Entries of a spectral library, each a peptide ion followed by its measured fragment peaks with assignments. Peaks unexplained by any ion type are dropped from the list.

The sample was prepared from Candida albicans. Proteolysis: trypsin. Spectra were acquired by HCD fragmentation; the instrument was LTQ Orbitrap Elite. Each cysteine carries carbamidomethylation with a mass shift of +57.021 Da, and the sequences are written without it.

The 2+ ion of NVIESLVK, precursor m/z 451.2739
102.06; 3 (immonium E) | 129.10; 22 (y_1-H2O) | 130.09; 16 (y_1-NH3) | 147.11; 31 (y_1) | 186.12; 100 (a_2) | 214.12; 16 (b_2) |
215.14; 5 (y_4-NH3 2+) | 228.17; 2 (y_2-H2O) | 246.18; 17 (y_2) | 300.19; 2 (internal SLV) | 312.16; 16 (internal IES-H2O) | 330.17; 21 (internal IES) |
359.27; 5 (y_3) | 429.24; 5 (internal VIES) | 442.27; 2 (parent-H2O 2+) | 443.26; 5 (internal IESL) | 446.30; 15 (y_4) | 557.33; 5 (y_5-H2O) |
575.34; 22 (y_5) | 688.43; 35 (y_6) | 787.49; 2 (y_7)
Confidence in the match: very high, 99%

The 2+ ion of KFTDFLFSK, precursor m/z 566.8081
101.11; 3 (a_1) | 120.08; 100 (immonium F) | 129.10; 53 (y_1-H2O) | 130.09; 12 (y_1-NH3) | 147.11; 17 (y_1) | 216.14; 5 (y_2-H2O) |
234.15; 18 (y_2) | 258.17; 2 (b_2-H2O) | 259.15; 2 (b_2-NH3) | 346.14; 3 (internal FTD-H2O) | 364.15; 11 (internal FTD) | 376.19; 2 (internal DFL) |
381.22; 17 (y_3) | 477.24; 5 (internal TDFL) | 492.25; 6 (b_4) | 494.30; 3 (y_4) | 511.22; 2 (internal FTDF) | 639.32; 2 (b_5) |
752.40; 3 (b_6) | 756.40; 3 (y_6) | 857.44; 8 (y_7) | 1004.51; 7 (y_8)
Confidence in the match: very high, 99%

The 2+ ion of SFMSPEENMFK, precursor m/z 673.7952
102.06; 4 (immonium E) | 104.05; 16 (immonium M) | 120.08; 100 (immonium F) | 129.10; 32 (y_1-H2O) | 130.09; 12 (y_1-NH3) | 147.11; 34 (y_1) |
207.11; 63 (a_2) | 235.11; 29 (b_2) | 294.18; 5 (y_2) | 447.71; 7 (y_7 2+) | 539.27; 5 (y_4) | 894.40; 16 (y_7) |
981.44; 9 (y_8) | 1112.48; 6 (y_9)
Confidence in the match: very high, 99%

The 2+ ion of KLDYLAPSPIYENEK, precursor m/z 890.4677
101.11; 11 (a_1) | 102.06; 4 (immonium E) | 129.10; 87 (y_1-H2O) | 130.09; 10 (y_1-NH3) | 136.08; 36 (immonium Y) | 147.11; 16 (y_1) |
167.08; 4 (internal PS-H2O) | 183.15; 9 (internal PI-CO) | 185.09; 6 (internal PS) | 211.15; 9 (internal PI) | 214.19; 11 (a_2) | 224.18; 9 (b_2-H2O) |
225.16; 4 (b_2-NH3) | 226.08; 3 (internal EN-H2O) | 229.12; 4 (internal LD) | 242.19; 10 (b_2) | 244.09; 7 (internal EN) | 251.10; 9 (internal DY-CO) |
258.15; 11 (y_2-H2O) | 264.14; 4 (internal PSP-H2O) | 276.16; 9 (y_2) | 279.10; 17 (internal DY) | 282.15; 3 (internal PSP) | 293.11; 6 (internal YE) |
339.20; 14 (b_3-H2O) | 340.19; 5 (b_3-NH3) | 357.22; 30 (b_3) | 373.17; 10 (y_3-NH3) | 374.21; 6 (internal PIY) | 390.20; 27 (y_3) |
392.18; 31 (internal LDY) | 395.23; 13 (internal PSPI) | 407.16; 5 (internal YEN) | 463.22; 14 (internal DYLA) | 492.28; 16 (a_4) | 501.23; 6 (y_4-H2O) |
503.25; 13 (b_4-NH3) | 505.27; 5 (internal LDYL) | 519.24; 17 (y_4) | 520.28; 10 (b_4) | 536.20; 4 (internal YENE) | 558.30; 7 (internal PSPIY) |
605.37; 26 (a_5) | 617.29; 5 (internal PIYEN) | 633.37; 18 (b_5) | 665.28; 4 (y_5-NH3) | 676.41; 20 (a_6) | 682.31; 41 (y_5) |
686.39; 5 (b_6-H2O) | 704.40; 34 (b_6) | 746.34; 7 (internal PIYENE) | 795.39; 3 (y_6) | 874.44; 5 (y_7-H2O) | 875.42; 9 (y_7-NH3) |
888.49; 7 (b_8) | 979.48; 11 (y_8) | 1058.52; 6 (y_9-H2O) | 1059.51; 12 (y_9-NH3) | 1076.53; 100 (y_9) | 1098.62; 10 (b_10) |
1130.55; 5 (y_10-NH3) | 1147.57; 49 (y_10) | 1260.65; 15 (y_11) | 1423.72; 7 (y_12) | 1538.74; 9 (y_13) | 1651.84; 4 (y_14)
Confidence in the match: very high, 99%